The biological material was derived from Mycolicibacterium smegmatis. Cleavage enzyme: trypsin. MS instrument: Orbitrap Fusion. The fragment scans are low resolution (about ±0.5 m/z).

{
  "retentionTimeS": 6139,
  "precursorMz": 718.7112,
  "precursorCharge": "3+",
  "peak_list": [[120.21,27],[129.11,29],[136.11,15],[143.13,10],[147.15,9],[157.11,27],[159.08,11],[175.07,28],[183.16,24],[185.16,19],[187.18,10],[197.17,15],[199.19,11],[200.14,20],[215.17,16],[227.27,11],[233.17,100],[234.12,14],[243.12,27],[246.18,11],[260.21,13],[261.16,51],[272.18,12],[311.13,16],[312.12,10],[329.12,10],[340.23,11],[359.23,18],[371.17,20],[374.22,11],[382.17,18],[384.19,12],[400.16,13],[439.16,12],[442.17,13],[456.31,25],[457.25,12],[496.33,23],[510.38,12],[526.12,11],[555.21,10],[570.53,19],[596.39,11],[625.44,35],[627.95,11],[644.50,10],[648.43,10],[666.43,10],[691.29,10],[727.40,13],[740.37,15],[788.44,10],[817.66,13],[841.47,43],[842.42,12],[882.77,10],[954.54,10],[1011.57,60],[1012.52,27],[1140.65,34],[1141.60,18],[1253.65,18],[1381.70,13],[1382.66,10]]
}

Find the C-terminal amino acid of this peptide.
Arginine, R.

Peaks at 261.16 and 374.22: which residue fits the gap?
With a residue mass of 113.08, leucine or isoleucine (L/I) matches the gap of 113.06.

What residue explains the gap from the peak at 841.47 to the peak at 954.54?
The gap equals 113.07 and corresponds to leucine or isoleucine (L/I), which has a residue mass of 113.08.

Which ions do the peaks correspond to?
mz,ion
175.07,y1 +R
246.18,y2 +A
359.23,y3 +L
496.33,y4 +H
625.44,y5 +E
740.37,y6 +D
841.47,y7 +T
954.54,y8 +L
1011.57,y9 +G
1140.65,y10 +E
1253.65,y11 +L
1381.70,y13 +GA
691.29,y13++
261.16,b2 +FI
374.22,b3 +L
157.11,y1-H2O
648.43,b13-H2O++
233.17,a2
842.42,y7 13C
1012.52,y9 13C
1141.60,y10 13C
1382.66,y13 13C

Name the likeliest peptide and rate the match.
FILEQAAGALEGLTDEHLAR
Probability: 0.99

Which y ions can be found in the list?
y1, y2, y3, y4, y5, y6, y7, y8, y9, y10, y11 and y13.